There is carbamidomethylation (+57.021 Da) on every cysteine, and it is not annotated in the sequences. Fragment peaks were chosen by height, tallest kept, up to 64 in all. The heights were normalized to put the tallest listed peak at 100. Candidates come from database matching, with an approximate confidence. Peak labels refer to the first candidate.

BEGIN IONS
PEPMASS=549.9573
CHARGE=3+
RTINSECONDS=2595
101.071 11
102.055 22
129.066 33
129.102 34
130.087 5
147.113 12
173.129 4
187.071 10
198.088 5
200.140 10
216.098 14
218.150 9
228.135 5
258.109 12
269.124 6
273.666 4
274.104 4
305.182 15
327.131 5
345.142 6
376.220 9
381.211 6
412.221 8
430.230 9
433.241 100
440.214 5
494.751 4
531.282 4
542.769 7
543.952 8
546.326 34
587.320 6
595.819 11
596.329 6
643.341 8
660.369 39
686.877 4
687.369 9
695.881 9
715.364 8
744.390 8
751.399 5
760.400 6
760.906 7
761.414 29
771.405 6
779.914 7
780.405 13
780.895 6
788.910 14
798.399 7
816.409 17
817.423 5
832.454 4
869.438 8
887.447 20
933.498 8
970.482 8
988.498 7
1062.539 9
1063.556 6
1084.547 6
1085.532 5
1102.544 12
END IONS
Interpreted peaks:
147.113  y1
218.150  y2
305.182  y3
376.220  y4
433.241  y5
546.326  y6
273.666  y6(2+)
660.369  y7
761.414  y8
381.211  y8(2+)
832.454  y9
933.498  y10
1062.539  y11
595.819  y12(2+)
695.881  y14(2+)
760.400  y15(2+)
788.910  y16(2+)
129.066  b2
258.109  b3
345.142  b4
715.364  b7
816.409  b8
887.447  b9
988.498  b10
494.751  b10(2+)
1102.544  b11
129.102  y1-H2O
130.087  y1-NH3
200.140  y2-H2O
643.341  y7-NH3
744.390  y8-NH3
686.877  y14-H2O(2+)
687.369  y14-NH3(2+)
751.399  y15-H2O(2+)
779.914  y16-H2O(2+)
780.405  y16-NH3(2+)
327.131  b4-H2O
440.214  b5-H2O
798.399  b8-H2O
869.438  b9-H2O
970.482  b10-H2O
542.769  b11-H2O(2+)
101.071  a2
543.952  precursor-H2O(3+)
187.071  internal GE
198.088  internal TN-H2O
216.098  internal TN
228.135  internal NI
274.104  internal GES
430.230  internal KETA
102.055  immonium E
760.906  y15(2+) iso1
First choice: AGESIKETATNIGASAK
Chance of being right: 99%
Competing matches: nothing close
Modified residues: none
Molecular formula: C68H118N20O27
Theoretical neutral mass: 1646.8475 Da
Precursor error: +1.5 ppm
Intensity explained: 91%
Backbone bonds with an ion: 16 of 16
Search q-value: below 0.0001

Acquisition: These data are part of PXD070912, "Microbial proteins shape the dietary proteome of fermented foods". Experimental condition: material: tempeh; extract: SDS lysate, S-Trap tryptic peptides. Digestion enzyme: trypsin. The measurements used Orbitrap Exploris 480 as the mass spectrometer and HCD for fragmentation.